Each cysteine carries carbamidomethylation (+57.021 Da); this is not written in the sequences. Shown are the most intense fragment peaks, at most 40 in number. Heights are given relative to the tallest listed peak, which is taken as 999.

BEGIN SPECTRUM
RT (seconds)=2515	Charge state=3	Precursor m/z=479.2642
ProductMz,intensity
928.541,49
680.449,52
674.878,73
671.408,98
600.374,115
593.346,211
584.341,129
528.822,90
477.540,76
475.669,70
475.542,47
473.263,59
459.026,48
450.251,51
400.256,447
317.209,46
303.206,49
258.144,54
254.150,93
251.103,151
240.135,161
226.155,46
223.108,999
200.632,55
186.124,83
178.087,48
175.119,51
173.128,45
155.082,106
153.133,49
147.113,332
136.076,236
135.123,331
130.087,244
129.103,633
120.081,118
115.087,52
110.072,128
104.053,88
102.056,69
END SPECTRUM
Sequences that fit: {"SYEKEKASLPGVK": "confident, 99%"}
Modifications: none; Monoisotopic mass: 1434.7718 Da; Explained intensity: 77%; Backbone bonds with an ion: 9 of 12; Taxon: Homo sapiens
Peak annotations:
* 102.056 = Imm-E
* 129.103 = y1-18
* 130.087 = y1-17
* 136.076 = Imm-Y
* 147.113 = y1
* 155.082 = internal PG
* 200.632 = y4^2
* 223.108 = a2
* 240.135 = internal EK-18
* 251.103 = b2
* 254.150 = internal PGV
* 258.144 = internal EK
* 303.206 = y3
* 400.256 = y4
* 450.251 = y12^3
* 473.263 = precursor-18^3
* 528.822 = y10^2
* 584.341 = y11-18^2
* 593.346 = y11^2
* 600.374 = y6
* 671.408 = y7
* 674.878 = y12^2
* 928.541 = y9

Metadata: Sample source (organism): Homo sapiens. The proteins were cleaved with trypsin. Method used for fragmentation: HCD.